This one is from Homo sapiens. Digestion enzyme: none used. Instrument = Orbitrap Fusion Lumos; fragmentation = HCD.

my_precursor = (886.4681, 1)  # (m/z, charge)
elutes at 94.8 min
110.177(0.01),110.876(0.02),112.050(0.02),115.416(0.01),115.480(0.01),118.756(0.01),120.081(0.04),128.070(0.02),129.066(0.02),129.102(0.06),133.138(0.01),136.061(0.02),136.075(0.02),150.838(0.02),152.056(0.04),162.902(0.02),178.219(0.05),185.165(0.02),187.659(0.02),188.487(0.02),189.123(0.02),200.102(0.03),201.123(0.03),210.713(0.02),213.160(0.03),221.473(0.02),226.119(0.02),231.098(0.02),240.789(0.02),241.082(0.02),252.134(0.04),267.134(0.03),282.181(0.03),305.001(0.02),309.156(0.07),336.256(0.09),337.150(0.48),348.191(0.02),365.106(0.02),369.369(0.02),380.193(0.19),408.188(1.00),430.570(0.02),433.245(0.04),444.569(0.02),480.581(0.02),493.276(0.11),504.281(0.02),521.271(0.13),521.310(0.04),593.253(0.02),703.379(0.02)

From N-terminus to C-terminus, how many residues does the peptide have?
9 residues.

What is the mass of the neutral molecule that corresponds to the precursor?
Multiplying (m/z − 1.00728) by 1 gives a neutral mass of 885.461 Da.

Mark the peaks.
267.13 → y2 +TF
337.15 → b4
408.19 → b5 +A
521.27 → b6 +I
348.19 → y3-18
703.38 → b8-18
252.13 → a3
309.16 → a4
380.19 → a5
493.28 → a6
129.07 → internal-AG
185.17 → internal-IV-28
200.10 → internal-AGA
201.12 → internal-VT
213.16 → internal-IV
226.12 → internal-PAG
120.08 → F immonium

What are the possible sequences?
[-17.0265]-QPAGAIVTF
Certainty: high

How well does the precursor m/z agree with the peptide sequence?
Theoretical m/z 886.4669; mass error +1.4 ppm.